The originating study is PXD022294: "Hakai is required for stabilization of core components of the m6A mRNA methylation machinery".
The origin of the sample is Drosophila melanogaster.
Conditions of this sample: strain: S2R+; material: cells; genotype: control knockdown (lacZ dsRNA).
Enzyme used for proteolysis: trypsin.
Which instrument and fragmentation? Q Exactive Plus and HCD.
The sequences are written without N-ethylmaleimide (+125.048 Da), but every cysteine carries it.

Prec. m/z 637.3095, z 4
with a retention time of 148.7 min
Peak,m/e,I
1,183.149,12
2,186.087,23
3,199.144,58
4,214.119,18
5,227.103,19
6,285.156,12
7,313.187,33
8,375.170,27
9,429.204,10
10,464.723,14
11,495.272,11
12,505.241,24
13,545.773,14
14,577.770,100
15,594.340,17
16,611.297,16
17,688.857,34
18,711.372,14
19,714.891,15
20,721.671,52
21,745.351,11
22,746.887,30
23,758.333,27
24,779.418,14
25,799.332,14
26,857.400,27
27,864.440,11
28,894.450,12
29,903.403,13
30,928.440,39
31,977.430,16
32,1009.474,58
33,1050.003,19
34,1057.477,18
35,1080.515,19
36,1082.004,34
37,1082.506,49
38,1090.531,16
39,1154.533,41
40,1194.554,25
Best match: VVNAPIFHVNADDPEAVM(+15.99)HVCK, firm, 99%
PTMs: oxidation on M18 | Elemental formula: C112H172N30O34S2 | Matched intensity: 72% | Cleavages seen: 11 of 21 | From protein: 2-oxoglutarate dehydrogenase, mitochondrial (Ogdh1, A8JNU6) | Position in protein: 461-482 | Organism: Drosophila melanogaster | Residues the ladder does not order: P5-F7, H8-D13, H19-V20, C21-K22
Explained peaks:
* 186.087 = internal-NA
* 199.144 = b2
* 214.119 = internal-VN
* 227.103 = internal-PE
* 285.156 = internal-VNA
* 313.187 = b3
* 375.170 = y2
* 429.204 = y6^2+
* 464.723 = y7^2+
* 495.272 = internal-PIFH
* 545.773 = y9-CH4SO^2+
* 577.770 = y9^2+
* 594.340 = internal-PIFHV
* 611.297 = y4
* 721.671 = y18^3+
* 745.351 = y19^3+
* 758.333 = y5
* 857.400 = y6
* 864.440 = y7-CH4SO
* 903.403 = y15^2+
* 928.440 = y7
* 1050.003 = y18-CH4SO^2+
* 1057.477 = y8
* 1082.004 = y18^2+
* 1082.506 = y18^2+ isotope
* 1090.531 = y9-CH4SO
* 1154.533 = y9